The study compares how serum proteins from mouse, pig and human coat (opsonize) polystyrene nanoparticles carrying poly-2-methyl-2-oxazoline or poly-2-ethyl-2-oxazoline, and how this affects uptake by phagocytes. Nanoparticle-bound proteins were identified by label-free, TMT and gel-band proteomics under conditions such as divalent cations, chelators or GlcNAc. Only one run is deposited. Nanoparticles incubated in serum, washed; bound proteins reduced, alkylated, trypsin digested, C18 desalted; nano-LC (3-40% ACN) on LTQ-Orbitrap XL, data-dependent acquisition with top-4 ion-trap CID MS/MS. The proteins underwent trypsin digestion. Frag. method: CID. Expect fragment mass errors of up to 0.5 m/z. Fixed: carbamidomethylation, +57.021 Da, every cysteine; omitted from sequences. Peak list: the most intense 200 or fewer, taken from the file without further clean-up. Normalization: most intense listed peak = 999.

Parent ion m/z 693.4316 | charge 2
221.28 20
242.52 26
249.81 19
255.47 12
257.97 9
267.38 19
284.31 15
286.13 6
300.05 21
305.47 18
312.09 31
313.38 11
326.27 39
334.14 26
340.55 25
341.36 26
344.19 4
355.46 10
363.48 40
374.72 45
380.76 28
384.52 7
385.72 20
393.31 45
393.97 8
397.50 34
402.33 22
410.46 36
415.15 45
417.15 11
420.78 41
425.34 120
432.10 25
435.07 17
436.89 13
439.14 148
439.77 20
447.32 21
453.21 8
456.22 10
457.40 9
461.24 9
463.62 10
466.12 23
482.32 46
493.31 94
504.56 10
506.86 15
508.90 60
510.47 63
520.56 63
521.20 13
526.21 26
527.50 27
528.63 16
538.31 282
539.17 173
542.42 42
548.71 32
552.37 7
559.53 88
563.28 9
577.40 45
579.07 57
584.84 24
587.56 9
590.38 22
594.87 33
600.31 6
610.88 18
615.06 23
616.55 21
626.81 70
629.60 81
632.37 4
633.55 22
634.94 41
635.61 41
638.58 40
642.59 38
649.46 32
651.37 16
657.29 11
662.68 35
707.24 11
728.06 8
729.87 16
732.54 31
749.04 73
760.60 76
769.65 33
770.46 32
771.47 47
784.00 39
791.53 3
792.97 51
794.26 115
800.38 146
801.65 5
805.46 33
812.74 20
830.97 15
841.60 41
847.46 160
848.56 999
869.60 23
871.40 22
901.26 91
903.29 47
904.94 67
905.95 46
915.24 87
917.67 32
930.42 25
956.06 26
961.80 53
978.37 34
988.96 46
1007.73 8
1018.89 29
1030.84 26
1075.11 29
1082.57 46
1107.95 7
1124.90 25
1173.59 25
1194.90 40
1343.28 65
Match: LVVLLPLVGGYSR
Confidence in the match: secure
Mods: none
Theoretical neutral mass: 1384.8442 Da
Precursor error: +3.2 ppm
Backbone bonds with an ion: 5 of 12
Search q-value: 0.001
Neutral mass: 1384.849 Da
Peak assignments: 482.32 [y4], 848.56 [y8], 635.61 [b6], 847.46 [b8], 1124.90 [b11], 520.56 [b5-H2O], 397.50 [a4], 510.47 [a5], 425.34 [y3 or b4], 538.31 [b5 or y10++]